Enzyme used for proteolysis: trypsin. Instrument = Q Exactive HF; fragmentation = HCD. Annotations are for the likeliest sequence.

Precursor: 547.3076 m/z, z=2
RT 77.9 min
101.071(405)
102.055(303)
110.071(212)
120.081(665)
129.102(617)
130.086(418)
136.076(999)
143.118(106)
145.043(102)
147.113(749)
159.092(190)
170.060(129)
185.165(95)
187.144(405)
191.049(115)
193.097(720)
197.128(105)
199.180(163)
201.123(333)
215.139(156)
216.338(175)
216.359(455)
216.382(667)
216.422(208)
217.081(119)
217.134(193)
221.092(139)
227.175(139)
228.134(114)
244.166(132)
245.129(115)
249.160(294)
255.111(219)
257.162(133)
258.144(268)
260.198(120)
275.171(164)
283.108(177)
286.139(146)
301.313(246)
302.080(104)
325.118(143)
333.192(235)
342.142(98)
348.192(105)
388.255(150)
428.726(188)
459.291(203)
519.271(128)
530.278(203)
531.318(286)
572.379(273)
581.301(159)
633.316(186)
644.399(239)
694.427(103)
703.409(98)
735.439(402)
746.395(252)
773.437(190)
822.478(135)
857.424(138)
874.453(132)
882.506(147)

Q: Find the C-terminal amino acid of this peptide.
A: K (lysine).

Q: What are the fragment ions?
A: Imm-Q (101.071), Imm-F (120.081), y1-H2O (129.102), y1-NH3 (130.086), Imm-Y (136.076), y1 (147.113), y2-H2O (257.162), y2-NH3 (258.144), y2 (275.171), b3-NH3 (342.142), int(YLA) (348.192), y3 (388.255), y4 (459.291), y5 (572.379), y6 (735.439), y7 (882.506)

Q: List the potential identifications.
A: {"NPFYLALQK": "very strong"}

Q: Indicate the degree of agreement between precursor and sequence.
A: m/z (calc) = 547.3057; error = +3.5 ppm.

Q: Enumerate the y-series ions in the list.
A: y1, y2, y3, y4, y5, y6 and y7.

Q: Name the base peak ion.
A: The m/z 136.076 peak is Imm-Y, meaning the immonium ion of tyrosine.

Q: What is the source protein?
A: Ankyrin repeat domain-containing protein 27 (Ankrd27, Q3UMR0), residues 11 to 19.